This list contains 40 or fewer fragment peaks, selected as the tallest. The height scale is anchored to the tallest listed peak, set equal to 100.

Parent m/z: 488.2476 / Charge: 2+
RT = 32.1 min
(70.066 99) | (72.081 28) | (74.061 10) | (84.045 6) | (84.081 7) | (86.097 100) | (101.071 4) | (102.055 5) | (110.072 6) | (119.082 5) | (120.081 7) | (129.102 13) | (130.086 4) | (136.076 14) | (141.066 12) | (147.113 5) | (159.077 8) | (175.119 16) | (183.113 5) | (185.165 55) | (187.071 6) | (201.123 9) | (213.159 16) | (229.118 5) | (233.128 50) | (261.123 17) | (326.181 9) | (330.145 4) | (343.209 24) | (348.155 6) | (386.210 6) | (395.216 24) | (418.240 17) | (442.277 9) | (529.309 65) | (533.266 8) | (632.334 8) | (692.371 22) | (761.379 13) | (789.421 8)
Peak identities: 70.066 (imm. P); 529.309 (y5); 233.128 (int PY-CO); 72.081 (imm. V); 395.216 (y7++); 343.209 (y3); 692.371 (y6); 261.123 (int PY); 175.119 (y1); 136.076 (imm. Y); 442.277 (y4); 326.181 (y3-NH3); 159.077 (a2); 789.421 (y7); 348.155 (int PYS); 187.071 (b2); 386.210 (y7-H2O++); 330.145 (int PYS-H2O)
Call: ADPYSVPAR
Confidence: 99%
Other candidates: n/a
Monoisotopic mass: 974.4821 Da
Precursor error: -1.5 ppm
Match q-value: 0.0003
Stretches of unproven order: A1-D2, P7-A8
Probable co-eluting peptide: IVEVDSGVR/2 at m/z 487.27, with 213.159 (b2); 418.240 (y4); 533.266 (y5); 632.334 (y6); 761.379 (y7)

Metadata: Sampled organism(s): Dicentrarchus labrax. The enzyme used for digestion was trypsin. The data come from Q Exactive.